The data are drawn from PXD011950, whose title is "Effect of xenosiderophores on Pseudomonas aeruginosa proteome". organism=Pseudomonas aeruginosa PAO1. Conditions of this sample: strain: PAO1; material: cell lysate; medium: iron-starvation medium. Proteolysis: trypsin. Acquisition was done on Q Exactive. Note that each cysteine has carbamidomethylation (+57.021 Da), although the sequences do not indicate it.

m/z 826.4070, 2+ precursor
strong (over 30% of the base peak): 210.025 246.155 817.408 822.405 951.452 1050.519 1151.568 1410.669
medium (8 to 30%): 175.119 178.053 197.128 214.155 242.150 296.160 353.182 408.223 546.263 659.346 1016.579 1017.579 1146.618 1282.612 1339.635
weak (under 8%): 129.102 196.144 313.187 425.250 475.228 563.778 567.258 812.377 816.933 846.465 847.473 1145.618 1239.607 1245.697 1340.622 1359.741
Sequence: QLAGMTVEYIANDAR (99%)
Formula: C70H114N20O24S | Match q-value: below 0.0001 | Protein match: PvdL (pvdL, Q9I157) | Order taken from the database: Q1-L2, N12-D13
Fragment matches: [(817.408, "precursor-18^2+"), (951.452, "y8"), (1151.568, "y10"), (1410.669, "y13"), (246.155, "y2"), (1050.519, "y9"), (822.405, "y7"), (214.155, "a2"), (1339.635, "y12"), (353.182, "b4-17"), (546.263, "y5"), (175.119, "y1"), (659.346, "y6"), (242.150, "b2"), (1282.612, "y11"), (296.160, "b3-17"), (313.187, "b3"), (475.228, "y4")]